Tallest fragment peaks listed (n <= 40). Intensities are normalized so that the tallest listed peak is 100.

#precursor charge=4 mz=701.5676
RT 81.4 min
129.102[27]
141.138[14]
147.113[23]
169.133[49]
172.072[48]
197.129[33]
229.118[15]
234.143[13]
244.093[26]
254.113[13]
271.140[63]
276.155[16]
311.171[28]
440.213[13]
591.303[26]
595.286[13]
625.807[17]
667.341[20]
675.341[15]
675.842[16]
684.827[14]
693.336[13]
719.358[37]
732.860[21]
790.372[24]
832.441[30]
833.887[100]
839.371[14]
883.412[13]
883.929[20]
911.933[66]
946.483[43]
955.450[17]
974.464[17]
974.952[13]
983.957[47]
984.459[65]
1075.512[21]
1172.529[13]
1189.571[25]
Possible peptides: {"NGVGTSSSM(+15.99)GSGVSDDVFSSSRHESVSK": 0.90}
Mods: oxidation on M9 | Molecular formula: C111H179N35O48S | Monoisotopic mass: 2802.2362 Da | Matched intensity: 53%
Annotated peaks: y1-18 at 129.102; y1 at 147.113; b2 at 172.072; y2 at 234.143; b3-17 at 254.113; b3 at 271.140; y11(2+) at 625.807; y12(2+) at 675.341; y12(2+)+i at 675.842; y13(2+) at 732.860; y14(2+) at 790.372; y15(2+) at 833.887; y17(2+) at 911.933; y18(2+) at 955.450; y19-18(2+) at 974.952; y19(2+) at 983.957; y19(2+)+i at 984.459

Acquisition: Biological source: Homo sapiens. Recorded for this sample: material: colorectal tissue, microdissected cells (FFPE); clinical group: cancer. Protein digestion was performed with trypsin. Precursors were fragmented using HCD.